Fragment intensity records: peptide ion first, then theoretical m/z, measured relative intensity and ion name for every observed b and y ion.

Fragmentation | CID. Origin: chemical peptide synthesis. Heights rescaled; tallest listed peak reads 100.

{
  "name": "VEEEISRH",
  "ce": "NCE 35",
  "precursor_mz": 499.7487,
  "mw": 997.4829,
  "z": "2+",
  "mass_to_charge": [770.379, 399.210, 487.203, 843.421, 385.693, 229.118, 512.294, 450.215, 641.337, 156.077, 312.178, 422.214, 358.161, 899.422, 600.288, 321.172, 687.320],
  "i": [100, 89, 78, 77, 72, 70, 62, 58, 57, 34, 18, 15, 12, 9, 8, 3, 3],
  "ann": ["y6", "y3", "b4", "b7", "y6++", "b2", "y4", "y7++", "y5", "y1", "y2", "b7++", "b3", "y7", "b5", "y5++", "b6"]
}

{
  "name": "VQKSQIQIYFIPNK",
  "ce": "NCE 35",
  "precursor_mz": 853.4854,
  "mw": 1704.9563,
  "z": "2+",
  "mass_to_charge": [1348.762, 358.208, 739.922, 1350.742, 781.424, 1022.567, 618.361, 925.547, 1235.678, 471.293, 684.404, 1088.610, 1135.651, 812.462, 1478.837, 894.508, 1263.710, 780.433, 443.261, 571.320, 803.951, 356.229, 447.758, 723.411],
  "i": [100, 69, 62, 48, 33, 26, 19, 19, 19, 17, 17, 17, 17, 14, 14, 12, 12, 7, 5, 5, 5, 2, 2, 2],
  "ann": ["b11", "y3", "y12++", "y11", "y6", "y8", "y5", "b8", "b10", "y4", "b6", "b9", "y9", "b7", "y12", "y7", "y10", "b13++", "b4", "b5", "y13++", "b3", "y7++", "b12++"]
}

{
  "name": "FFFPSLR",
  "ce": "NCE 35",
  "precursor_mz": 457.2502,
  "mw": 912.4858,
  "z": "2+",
  "mass_to_charge": [619.356, 472.288, 295.144, 442.213, 310.182, 766.425, 375.235],
  "i": [100, 54, 45, 25, 11, 3, 1],
  "ann": ["y5", "y4", "b2", "b3", "y5++", "y6", "y3"]
}